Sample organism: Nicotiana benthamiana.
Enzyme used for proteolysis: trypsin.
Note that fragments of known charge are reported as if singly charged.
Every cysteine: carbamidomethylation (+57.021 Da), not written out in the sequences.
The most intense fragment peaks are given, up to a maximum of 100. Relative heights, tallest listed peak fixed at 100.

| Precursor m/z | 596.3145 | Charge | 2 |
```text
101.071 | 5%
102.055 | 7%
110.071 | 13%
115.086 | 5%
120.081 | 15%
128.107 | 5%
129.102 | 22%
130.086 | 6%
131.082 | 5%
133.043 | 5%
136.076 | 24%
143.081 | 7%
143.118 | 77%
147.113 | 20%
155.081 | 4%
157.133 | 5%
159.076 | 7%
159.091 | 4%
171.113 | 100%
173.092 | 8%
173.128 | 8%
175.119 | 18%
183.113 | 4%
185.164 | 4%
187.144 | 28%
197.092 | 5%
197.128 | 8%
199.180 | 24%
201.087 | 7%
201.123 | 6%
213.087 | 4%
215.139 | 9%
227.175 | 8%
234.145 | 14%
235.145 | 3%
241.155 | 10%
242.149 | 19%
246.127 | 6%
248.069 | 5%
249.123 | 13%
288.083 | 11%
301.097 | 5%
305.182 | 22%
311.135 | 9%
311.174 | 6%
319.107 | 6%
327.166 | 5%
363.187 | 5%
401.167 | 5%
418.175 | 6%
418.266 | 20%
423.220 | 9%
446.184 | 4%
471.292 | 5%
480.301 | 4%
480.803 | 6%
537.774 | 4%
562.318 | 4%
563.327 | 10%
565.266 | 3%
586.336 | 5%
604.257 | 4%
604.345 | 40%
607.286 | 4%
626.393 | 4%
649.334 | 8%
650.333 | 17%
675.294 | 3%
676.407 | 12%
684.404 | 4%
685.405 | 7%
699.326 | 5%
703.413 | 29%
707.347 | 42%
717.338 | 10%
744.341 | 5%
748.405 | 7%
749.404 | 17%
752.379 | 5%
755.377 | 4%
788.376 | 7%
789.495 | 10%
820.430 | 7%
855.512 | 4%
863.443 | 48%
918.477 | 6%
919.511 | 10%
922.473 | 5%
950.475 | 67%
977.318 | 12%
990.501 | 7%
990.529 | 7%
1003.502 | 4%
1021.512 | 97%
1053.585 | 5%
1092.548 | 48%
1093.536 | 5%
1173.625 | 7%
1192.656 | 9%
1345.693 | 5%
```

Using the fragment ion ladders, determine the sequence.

Precursor neutral mass is 1190.614 Da (m/z 596.3145, charge state 2+).

For the y series, read from the C-terminus and start from water plus a proton (19.018):
y1 147.113: +128.095 = K
y2 234.145: +87.032 = S
y3 305.182: +71.037 = A
y4 418.266: +113.084 = L/I
y5 604.345: +186.079 = W
y6 703.413: +99.068 = V
y7 863.443: +160.030 = C(+57.02)
y8 950.475: +87.032 = S
y9 1021.512: +71.037 = A
y10 1092.548: +71.036 = A
Interval from the last y ion to the full peptide (MH+): 99.07 = V

From the N-terminus, the b series, with one proton (1.007) as its origin:
b2 171.113: +170.106 = a gap that fits A + V, or G + L/I (order open)
b3 242.149: +71.036 = A

Match = VAASCVWLASK, mass (calc.) = 1190.612 Da. The mass differences alone cannot distinguish L from I.

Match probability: 0.99
Assigned peaks: internal-AA-CO = 115.086 | y1-H2O = 129.102 | y1-NH3 = 130.086 | internal-AS-CO = 131.082 | imm. C(cam) = 133.043 | internal-AA = 143.081 | a2 = 143.118 | y1 = 147.113 | internal-AS = 159.076 | imm. W = 159.091 | b2 = 171.113 | y2 = 234.145 | b3 = 242.149 | internal-SC = 248.069 | internal-ASC-H2O = 301.097 | y3 = 305.182 | b4-H2O = 311.174 | internal-ASC = 319.107 | internal-ASCV = 418.175 | y4 = 418.266 | y7-H2O²⁺ = 423.220 | internal-CVW = 446.184 | y10-H2O²⁺ = 537.774 | y5-H2O = 586.336 | y5 = 604.345 | y6-H2O = 685.405 | y6 = 703.413 | y7 = 863.443 | y8 = 950.475 | y9-H2O = 1003.502 | y9 = 1021.512 | y10 = 1092.548